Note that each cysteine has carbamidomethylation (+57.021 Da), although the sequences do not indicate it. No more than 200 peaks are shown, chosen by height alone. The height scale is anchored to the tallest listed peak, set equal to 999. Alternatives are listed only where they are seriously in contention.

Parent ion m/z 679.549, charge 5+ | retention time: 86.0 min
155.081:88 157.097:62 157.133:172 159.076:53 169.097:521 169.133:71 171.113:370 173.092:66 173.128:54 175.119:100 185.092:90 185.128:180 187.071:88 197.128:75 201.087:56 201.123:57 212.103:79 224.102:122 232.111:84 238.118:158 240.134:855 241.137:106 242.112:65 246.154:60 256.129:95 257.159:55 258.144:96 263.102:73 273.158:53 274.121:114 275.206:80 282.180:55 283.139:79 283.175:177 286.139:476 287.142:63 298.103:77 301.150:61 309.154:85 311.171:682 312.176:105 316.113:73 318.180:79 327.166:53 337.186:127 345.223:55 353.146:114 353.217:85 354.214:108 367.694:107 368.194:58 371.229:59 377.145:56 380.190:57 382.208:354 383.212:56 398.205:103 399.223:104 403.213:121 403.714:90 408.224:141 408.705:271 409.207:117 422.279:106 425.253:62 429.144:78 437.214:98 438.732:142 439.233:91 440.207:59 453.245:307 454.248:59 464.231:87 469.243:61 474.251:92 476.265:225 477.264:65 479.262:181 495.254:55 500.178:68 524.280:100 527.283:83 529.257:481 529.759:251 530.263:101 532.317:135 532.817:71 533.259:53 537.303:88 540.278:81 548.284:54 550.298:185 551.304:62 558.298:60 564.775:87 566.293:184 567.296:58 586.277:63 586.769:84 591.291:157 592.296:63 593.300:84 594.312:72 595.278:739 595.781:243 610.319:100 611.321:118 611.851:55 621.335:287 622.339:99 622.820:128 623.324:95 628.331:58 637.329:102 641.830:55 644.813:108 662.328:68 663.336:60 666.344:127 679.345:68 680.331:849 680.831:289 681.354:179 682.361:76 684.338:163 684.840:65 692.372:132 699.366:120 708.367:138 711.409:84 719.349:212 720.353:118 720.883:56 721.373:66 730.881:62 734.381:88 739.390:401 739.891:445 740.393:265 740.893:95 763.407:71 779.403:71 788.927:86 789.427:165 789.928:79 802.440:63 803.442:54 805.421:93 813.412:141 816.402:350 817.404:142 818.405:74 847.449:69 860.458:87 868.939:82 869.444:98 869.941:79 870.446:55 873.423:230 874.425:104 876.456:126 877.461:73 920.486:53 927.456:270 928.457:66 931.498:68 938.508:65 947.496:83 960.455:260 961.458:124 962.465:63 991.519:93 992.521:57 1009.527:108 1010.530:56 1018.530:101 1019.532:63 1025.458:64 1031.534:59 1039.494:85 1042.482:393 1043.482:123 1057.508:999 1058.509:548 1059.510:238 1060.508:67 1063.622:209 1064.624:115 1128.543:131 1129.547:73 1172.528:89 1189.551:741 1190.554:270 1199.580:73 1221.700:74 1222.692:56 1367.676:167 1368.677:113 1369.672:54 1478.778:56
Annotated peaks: 175.119 -> y1 | 246.154 -> y2 | 345.223 -> y3 | 476.265 -> y4 | 591.291 -> y5 | 662.328 -> y6 | 719.349 -> y7 | 816.402 -> y8 | 408.705 -> y8^2 | 873.423 -> y9 | 437.214 -> y9^2 | 960.455 -> y10 | 1057.508 -> y11 | 529.257 -> y11^2 | 1128.543 -> y12 | 564.775 -> y12^2 | 1199.580 -> y13 | 1367.676 -> y15 | 684.338 -> y15^2 | 187.071 -> b2 | 286.139 -> b3 | 399.223 -> b4 | 527.283 -> b6 | 628.331 -> b7 | 699.366 -> b8 | 1009.527 -> b12 | 1039.494 -> y11-H2O | 610.319 -> b7-H2O | 681.354 -> b8-H2O | 920.486 -> b11-H2O | 991.519 -> b12-H2O | 159.076 -> a2 | 258.144 -> a3 | 371.229 -> a4 | 212.103 -> internal-GPG | 224.102 -> internal-PSG-H2O | 238.118 -> internal-PAS-H2O | 240.134 -> internal-APA | 242.112 -> internal-PSG | 256.129 -> internal-PAS | 283.139 -> internal-GPGA | 301.150 -> internal-GATA | 311.171 -> internal-APAA | 327.166 -> internal-APAS | 337.186 -> internal-APAP | 382.208 -> internal-PAAAA | 398.205 -> internal-PASAA | 408.224 -> internal-PAAAP | 453.245 -> internal-PAAAAA | 479.262 -> internal-PAAAPA | 495.254 -> internal-PASAAP | 241.137 -> internal-APA+i | 287.142 -> b3+i | 312.176 -> internal-APAA+i | 383.212 -> internal-PAAAA+i | 409.207 -> y8^2+i | 454.248 -> internal-PAAAAA+i | 477.264 -> y4+i | 529.759 -> y11^2+i | 530.263 -> y11^2+2i | 592.296 -> y5+i | 663.336 -> y6+i | 682.361 -> b8-H2O+i | 684.840 -> y15^2+i | 720.353 -> y7+i | 817.404 -> y8+i | 818.405 -> y8+2i | 874.425 -> y9+i | 961.458 -> y10+i | 962.465 -> y10+2i | 992.521 -> b12-H2O+i | 1010.530 -> b12+i | 1058.509 -> y11+i | 1059.510 -> y11+2i | 1060.508 -> y11+3i | 1129.547 -> y12+i | 1368.677 -> y15+i | 1369.672 -> y15+2i
Rank 1: ADVIGATAPAAAPASAAPAPAAAAAPAAAPSGPGADMVAR [0.90]
Calculated mass: 3392.7147 Da; Intensity explained: 44%; Protein match: Acetyltransferase component of pyruvate dehydrogenase complex (pdhC, Q5LR87); Position in protein: 164-203; Taxon: Ruegeria pomeroyi; Observed mass: 3392.709 Da; Order not shown by the fragments: A1-D2, G5-A6, P9-A12, P13-A25, P26-A27
Likely co-fragmented peptide: AVFDNFEDFKK (2+), giving 171.113 -> b2 | 275.206 -> y2 | 318.180 -> b3 | 422.279 -> y3 | 537.303 -> y4 | 666.344 -> y5 | 813.412 -> y6 | 927.456 -> y7 | 1042.482 -> y8 | 1189.551 -> y9

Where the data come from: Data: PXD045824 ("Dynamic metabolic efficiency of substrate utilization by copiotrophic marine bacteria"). The study's record names Alteromonas macleodii and Ruegeria pomeroyi DSS-3. Sample conditions: strain: DSS-3; material: cells; medium: acetate. The proteins were cleaved with trypsin. Acquisition instrument: Orbitrap Fusion.